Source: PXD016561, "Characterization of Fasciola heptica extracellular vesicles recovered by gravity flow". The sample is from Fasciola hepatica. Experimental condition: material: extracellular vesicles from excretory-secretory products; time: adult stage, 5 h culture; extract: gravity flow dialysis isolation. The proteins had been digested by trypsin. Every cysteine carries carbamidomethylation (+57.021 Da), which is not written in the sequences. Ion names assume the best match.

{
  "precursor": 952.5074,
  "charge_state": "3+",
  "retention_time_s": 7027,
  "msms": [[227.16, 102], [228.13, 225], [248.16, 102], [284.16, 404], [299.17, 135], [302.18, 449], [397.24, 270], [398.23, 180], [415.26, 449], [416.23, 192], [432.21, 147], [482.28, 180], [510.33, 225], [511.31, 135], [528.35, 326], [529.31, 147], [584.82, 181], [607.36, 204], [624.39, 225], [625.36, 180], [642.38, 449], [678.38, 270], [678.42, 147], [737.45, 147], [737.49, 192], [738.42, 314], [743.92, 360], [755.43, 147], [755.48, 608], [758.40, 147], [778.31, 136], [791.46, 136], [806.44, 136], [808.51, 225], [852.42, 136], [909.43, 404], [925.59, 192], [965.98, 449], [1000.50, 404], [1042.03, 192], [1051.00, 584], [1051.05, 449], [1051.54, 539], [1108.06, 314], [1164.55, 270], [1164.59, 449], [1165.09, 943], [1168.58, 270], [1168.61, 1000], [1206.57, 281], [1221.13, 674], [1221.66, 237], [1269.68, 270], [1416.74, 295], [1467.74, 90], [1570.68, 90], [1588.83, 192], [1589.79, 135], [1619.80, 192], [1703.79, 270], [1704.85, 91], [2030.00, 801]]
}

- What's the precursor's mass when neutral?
  2854.500 Da, calculated as (m/z − 1.00728) × 3.

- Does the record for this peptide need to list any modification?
  Nope.

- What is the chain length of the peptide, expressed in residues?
  Length: 27 residues.

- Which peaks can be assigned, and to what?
  y2 at 248.16 | b3-H2O at 284.16 | internal NIA at 299.17 | b3 at 302.18 | b4-H2O at 397.24 | b4 at 415.26 | b5-H2O at 510.33 | b5 at 528.35 | y11²⁺ at 584.82 | b6-NH3 at 625.36 | b6 at 642.38 | y6 at 678.38 | b7-H2O at 737.45 | b7-NH3 at 738.42 | b7 at 755.48 | y7 at 806.44 | b8-H2O at 808.51 | y16²⁺ at 852.42 | y17²⁺ at 909.43 | b9 at 925.59 | y18²⁺ at 965.98 | y9 at 1000.50 | y20-H2O²⁺ at 1042.03 | y20²⁺ at 1051.00 | y22²⁺ at 1164.59 | y22²⁺ iso1 at 1165.09 | y11 at 1168.61 | y23²⁺ at 1221.13 | y12 at 1269.68 | y13 at 1416.74 | y16 at 1703.79 | y19 at 2030.00

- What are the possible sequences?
  TSILINIAVLNDGDFTPAGHQPVAYTK (prob. 99%)

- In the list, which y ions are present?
  y2, y6, y7, y9, y11, y12, y13, y16, y17, y18, y19, y20, y22 and y23.

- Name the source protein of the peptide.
  MABP domain-containing protein (D915_004447, A0A4E0RE46), residues 47 to 73.